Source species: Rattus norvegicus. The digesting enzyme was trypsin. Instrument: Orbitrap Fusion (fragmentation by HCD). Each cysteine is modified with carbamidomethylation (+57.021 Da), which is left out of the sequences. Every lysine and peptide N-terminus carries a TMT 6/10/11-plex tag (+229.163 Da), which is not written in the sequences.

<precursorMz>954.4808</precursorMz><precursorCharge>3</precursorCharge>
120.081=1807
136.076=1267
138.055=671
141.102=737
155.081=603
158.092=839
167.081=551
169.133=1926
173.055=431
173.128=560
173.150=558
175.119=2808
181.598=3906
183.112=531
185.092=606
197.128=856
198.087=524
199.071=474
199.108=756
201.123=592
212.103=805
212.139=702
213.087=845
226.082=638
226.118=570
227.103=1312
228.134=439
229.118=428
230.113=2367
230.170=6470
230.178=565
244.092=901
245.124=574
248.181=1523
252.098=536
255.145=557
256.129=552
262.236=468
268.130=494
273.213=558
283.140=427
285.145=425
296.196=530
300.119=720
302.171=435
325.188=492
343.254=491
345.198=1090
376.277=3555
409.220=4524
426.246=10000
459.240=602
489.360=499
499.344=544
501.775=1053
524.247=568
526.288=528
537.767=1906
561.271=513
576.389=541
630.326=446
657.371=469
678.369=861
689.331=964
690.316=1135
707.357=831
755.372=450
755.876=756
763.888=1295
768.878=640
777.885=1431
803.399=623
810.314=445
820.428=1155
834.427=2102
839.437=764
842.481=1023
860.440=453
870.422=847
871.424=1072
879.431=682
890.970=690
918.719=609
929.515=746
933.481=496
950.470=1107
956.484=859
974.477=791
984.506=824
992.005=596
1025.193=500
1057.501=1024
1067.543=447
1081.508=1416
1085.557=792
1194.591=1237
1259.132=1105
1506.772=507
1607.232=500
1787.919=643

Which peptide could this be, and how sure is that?
DSEELRDPAGPGTLIMAAGVQDFSR - 99%

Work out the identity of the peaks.
230.170,intact tag
409.220,y3
175.119,y1
834.427,b14(2+)
537.767,b7(2+)
120.081,imm F
777.885,b13(2+)
1081.508,y10
1194.591,y11
690.316,b4
950.470,y9
1259.132,y24(2+)
345.198,b1
1057.501,b7-NH3
956.484,b16(2+)
158.092,y1-NH3
212.103,internal GPG
890.970,b15(2+)
879.431,y8
1787.919,y18
768.878,b13-H2O(2+)
803.399,b5
992.005,b17(2+)
245.124,y2-NH3
226.118,internal PAG
524.247,y4
256.129,internal PGT
561.271,b3
228.134,internal AGV
283.140,internal AGPG

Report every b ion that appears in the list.
b1, b3, b4, b5, b7, b13, b14, b15, b16 and b17.

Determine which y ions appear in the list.
y1, y3, y4, y8, y9, y10, y11, y18 and y24.